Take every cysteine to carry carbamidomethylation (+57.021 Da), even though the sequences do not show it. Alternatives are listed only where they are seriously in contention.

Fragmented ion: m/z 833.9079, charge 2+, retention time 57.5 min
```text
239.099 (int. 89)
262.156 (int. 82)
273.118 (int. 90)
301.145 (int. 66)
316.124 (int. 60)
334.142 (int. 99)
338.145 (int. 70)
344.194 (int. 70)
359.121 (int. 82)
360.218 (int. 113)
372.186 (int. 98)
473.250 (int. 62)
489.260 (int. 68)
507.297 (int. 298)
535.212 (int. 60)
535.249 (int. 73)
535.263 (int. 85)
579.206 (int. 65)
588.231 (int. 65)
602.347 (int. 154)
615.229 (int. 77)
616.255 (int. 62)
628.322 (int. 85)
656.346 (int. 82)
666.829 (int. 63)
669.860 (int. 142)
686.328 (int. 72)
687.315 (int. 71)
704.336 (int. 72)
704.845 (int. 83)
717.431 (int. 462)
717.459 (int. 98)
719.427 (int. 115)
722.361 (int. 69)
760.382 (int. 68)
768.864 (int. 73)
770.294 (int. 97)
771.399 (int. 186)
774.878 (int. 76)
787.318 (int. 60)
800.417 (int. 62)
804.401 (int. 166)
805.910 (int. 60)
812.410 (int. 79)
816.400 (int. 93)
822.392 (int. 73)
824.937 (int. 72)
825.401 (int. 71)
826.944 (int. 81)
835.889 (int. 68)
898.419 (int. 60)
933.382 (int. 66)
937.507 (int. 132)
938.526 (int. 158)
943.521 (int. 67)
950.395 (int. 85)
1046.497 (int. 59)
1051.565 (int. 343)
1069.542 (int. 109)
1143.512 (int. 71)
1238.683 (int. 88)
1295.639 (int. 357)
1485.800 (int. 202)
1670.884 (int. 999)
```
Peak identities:
y3 +VNK: 360.218
y4 +F: 507.297
y6 +PL: 717.431
y8 +GY: 937.507
y9 +N: 1051.565
y11 +DE: 1295.639
b3 +TNG: 273.118
b4 +V: 372.186
b6 +DE: 616.255
b8 +NG: 787.318
b9 +Y: 950.395
y14-NH3²⁺: 774.878
b8-NH3: 770.294
b11-NH3: 1143.512
a4: 344.194
p-NH3²⁺: 825.401
int. DEN: 359.121
Ranked matches: {"TNGVDENGYPLFVNK": 0.99}
Chemical formula: C74H111N19O25 | Mass error: +0.8 ppm | Intensity explained: 34% | Backbone bonds with an ion: 8 of 14 | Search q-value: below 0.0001 | Species: Flavobacterium johnsoniae

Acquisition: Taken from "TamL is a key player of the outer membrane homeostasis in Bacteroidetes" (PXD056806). Species of origin: Flavobacterium johnsoniae. The sample: medium: CYE medium. The protease here was trypsin. These spectra were measured on timsTOF Pro.